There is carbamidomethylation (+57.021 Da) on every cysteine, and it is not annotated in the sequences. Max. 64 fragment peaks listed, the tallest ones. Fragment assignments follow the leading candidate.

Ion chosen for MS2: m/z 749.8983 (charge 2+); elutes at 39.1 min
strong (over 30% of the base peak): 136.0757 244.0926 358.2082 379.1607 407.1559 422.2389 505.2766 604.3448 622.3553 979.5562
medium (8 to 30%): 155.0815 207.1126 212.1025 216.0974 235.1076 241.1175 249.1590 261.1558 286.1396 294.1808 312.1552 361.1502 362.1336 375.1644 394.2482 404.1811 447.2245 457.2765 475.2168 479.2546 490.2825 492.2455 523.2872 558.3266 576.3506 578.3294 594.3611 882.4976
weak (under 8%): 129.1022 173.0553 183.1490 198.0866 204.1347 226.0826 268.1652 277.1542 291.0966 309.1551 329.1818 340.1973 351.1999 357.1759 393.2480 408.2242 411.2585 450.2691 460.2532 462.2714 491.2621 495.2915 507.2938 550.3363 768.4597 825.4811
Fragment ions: y2+ (204.1347), y3+ (261.1558), y4+ (358.2082), y5+ (457.2765), y6+ (558.3266), y8+ (768.4597), y9+ (825.4811), y10+ (882.4976), y11+ (979.5562), y11++ (490.2825), b2+ (173.0553), b3+ (244.0926), b4+ (407.1559), y1-H2O+ (129.1022), y4-H2O+ (340.1973), b3-H2O+ (226.0826), a3+ (216.0974), a4+ (379.1607), PG internal (155.0815), AY-CO internal (207.1126), PGG internal (212.1025), AY internal (235.1076), YI-CO internal (249.1590), IPG internal (268.1652), YI internal (277.1542), PGGP internal (309.1551), PLTV internal (411.2585), PGGPL internal (422.2389), PGGPLT internal (523.2872), imm. Y (136.0757)
Sequence: GDAYIPGGPLTVPGGK
Confidence: very high, 99%
Molecular formula: C68H107N17O21; Monoisotopic mass: 1497.7827 Da; Precursor mass error: -0.5 ppm; Precursor neutral mass: 1497.782 Da; Order taken from the database: G1-D2, P9-L10, G15-K16

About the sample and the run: Experimental condition: run type: standard. These are HCD spectra. Sample: chemically synthesised peptides.